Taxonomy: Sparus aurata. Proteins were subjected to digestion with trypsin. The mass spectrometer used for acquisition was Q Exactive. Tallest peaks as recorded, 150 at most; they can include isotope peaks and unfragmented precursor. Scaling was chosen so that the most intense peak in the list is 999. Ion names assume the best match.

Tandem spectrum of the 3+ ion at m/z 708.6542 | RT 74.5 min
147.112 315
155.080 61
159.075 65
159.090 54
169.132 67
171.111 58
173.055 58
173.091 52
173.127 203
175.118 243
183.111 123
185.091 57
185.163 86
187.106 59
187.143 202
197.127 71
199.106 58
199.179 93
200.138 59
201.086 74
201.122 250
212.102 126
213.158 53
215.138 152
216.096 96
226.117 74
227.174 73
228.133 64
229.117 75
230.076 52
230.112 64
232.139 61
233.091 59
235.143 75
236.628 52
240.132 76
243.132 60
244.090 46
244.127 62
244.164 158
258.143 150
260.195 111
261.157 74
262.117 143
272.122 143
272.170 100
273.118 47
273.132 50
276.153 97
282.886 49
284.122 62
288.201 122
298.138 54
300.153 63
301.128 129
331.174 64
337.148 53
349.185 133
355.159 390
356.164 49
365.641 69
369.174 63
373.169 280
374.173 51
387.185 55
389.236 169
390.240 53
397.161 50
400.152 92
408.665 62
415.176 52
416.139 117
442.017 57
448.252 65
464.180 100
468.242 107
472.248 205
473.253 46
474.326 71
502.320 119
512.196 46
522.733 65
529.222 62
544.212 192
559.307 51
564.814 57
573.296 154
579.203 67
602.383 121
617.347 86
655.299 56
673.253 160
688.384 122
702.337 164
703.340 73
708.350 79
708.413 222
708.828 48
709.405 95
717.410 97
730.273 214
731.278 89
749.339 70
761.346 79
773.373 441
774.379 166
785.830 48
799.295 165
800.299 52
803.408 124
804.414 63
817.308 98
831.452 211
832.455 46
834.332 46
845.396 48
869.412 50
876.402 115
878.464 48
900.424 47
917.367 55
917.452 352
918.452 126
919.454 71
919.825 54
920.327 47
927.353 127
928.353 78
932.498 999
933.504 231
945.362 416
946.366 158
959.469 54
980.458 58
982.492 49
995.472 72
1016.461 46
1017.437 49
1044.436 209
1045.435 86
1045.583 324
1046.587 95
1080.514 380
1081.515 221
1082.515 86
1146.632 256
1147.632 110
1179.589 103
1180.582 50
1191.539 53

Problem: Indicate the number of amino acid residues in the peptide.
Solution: 18 amino acid residues.

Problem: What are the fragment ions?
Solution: 147.112 (y1+ +K), 276.153 (y2+ +E), 389.236 (y3+ +L), 502.320 (y4+ +I), 617.347 (y5+ +D), 688.384 (y6+ +A), 803.408 (y7+ +D), 917.452 (y8+ +N), 1080.514 (y9+ +Y), 1179.589 (y10+ +V), 301.128 (b2+ +HY), 544.212 (b4+ +NE), 673.253 (b5+ +E), 730.273 (b6+ +G), 365.641 (b6++), 817.308 (b7+ +S), 945.362 (b8+ +Q), 1044.436 (b9+ +V), 258.143 (y2-H2O+), 900.424 (y8-NH3+), 397.161 (b3-H2O+), 799.295 (b7-H2O+), 400.152 (b7-H2O++), 927.353 (b8-H2O+), 464.180 (b8-H2O++), 273.132 (a2+), 917.367 (a8+), 273.118 (internal GSQ), 300.153 (internal ADI), 416.139 (internal NDAD), 390.240 (y3+ M+1), 731.278 (b6+ M+1), 800.299 (b7-H2O+ M+1), 804.414 (y7+ M+1), 918.452 (y8+ M+1), 919.454 (y8+ M+2), 928.353 (b8-H2O+ M+1), 946.366 (b8+ M+1), 1045.435 (b9+ M+1), 1081.515 (y9+ M+1), 1082.515 (y9+ M+2), 1180.582 (y10+ M+1)

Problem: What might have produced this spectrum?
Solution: HYNEEGSQVYNDADILEK
ID confidence: 99%
Lower-ranked matches: nothing close
Further peaks fit a co-eluting peptide: GDVTITNDGATILK, charge 2, m/z 709.38; its peaks: 173.055 (b2+), 260.195 (y2+), 272.122 (b3+), 373.169 (b4+), 474.326 (y4+), 602.383 (y6+), 717.410 (y7+), 831.452 (y8+), 932.498 (y9+), 1045.583 (y10+), 1146.632 (y11+)